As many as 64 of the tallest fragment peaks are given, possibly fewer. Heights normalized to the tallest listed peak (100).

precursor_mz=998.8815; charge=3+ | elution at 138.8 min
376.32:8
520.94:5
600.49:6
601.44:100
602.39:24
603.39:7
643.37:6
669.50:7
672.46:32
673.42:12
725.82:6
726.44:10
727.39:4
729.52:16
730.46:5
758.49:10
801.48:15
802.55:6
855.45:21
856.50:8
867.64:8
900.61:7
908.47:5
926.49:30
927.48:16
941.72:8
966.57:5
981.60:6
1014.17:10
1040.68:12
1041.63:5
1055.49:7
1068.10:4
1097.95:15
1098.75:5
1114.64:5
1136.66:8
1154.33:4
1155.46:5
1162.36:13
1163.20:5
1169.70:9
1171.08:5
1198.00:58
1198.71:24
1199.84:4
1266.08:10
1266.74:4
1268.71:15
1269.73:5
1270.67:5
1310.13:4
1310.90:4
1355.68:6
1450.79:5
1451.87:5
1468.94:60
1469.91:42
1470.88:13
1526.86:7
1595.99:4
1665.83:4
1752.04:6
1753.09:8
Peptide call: (+229.16)-VEVTAPDVEVSLPSVEVDVEAPGAK(+229.16)
P(correct): 99%
Other candidates: none close
Theoretical neutral mass: 2993.6214 Da; Bonds covered: 13 of 24; Organism: Homo sapiens; Order not shown by the fragments: V1-A5, P6-V8, P13-V15, V17-D18, P22-A24
Peaks accounted for: 601.44 = y4+ | 1468.94 = b12+ | 1198.00 = b21++ | 1469.91 = b12+ iso1 | 672.46 = y5+ | 602.39 = y4+ iso1 | 855.45 = y15-NH3++ or y15-H2O++ | 729.52 = b5+ | 1268.71 = b10+ | 1097.95 = b19++ | 801.48 = y6+ | 1162.36 = b20++ | 673.42 = y5+ iso1 | 1040.68 = b8+ | 1266.08 = b23-H2O++ or b23-NH3++ | 1169.70 = b9+ | 867.64 = b15-H2O++ | 1753.09 = b15+ iso1 | 376.32 = y1+ | 900.61 = y7+ | 1526.86 = y13+ | 1355.68 = b11+ | 1752.04 = b15+ | 981.60 = b17-H2O++ | 802.55 = y6+ iso1 | 1041.63 = b8+ iso1 | 1269.73 = b10+ iso1 | 730.46 = b5+ iso1 | 1114.64 = y9+ | 1450.79 = b12-H2O+

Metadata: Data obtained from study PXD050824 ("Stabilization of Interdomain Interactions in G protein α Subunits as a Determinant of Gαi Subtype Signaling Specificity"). Biological source: Homo sapiens. Enzyme: trypsin. Tandem mass spectra were obtained on Orbitrap Fusion by means of CID fragmentation. The fragment scans are low resolution (about ±0.5 m/z).